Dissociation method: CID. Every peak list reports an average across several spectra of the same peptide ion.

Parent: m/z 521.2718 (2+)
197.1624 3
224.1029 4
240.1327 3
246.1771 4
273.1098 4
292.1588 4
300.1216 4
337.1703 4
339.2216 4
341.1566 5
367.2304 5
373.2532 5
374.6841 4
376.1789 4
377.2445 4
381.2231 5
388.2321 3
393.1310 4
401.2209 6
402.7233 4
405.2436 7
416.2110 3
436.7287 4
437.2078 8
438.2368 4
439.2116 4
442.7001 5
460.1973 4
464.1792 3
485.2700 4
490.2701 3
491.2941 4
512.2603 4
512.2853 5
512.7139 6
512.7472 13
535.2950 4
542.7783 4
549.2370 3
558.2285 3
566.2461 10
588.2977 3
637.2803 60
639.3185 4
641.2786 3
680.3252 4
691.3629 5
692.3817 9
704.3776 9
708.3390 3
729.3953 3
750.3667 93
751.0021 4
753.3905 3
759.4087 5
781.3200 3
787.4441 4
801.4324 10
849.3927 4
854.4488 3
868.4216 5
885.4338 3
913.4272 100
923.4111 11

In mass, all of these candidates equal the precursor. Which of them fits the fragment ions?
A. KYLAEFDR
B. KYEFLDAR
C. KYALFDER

A fits best. b and y ions that find a matching peak: 7 for A, 3 for B and 4 for C.

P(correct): 98%
Matched peaks:
* 292.1588 = b2+
* 377.2445 = a3+
* 405.2436 = b3+
* 437.2078 = y3+
* 512.2603 = precursor-H2O++
* 512.7472 = precursor-NH3++
* 566.2461 = y4+
* 588.2977 = b5-NH3+
* 637.2803 = y5+
* 750.3667 = y6+
* 849.3927 = b7-H2O+
* 913.4272 = y7+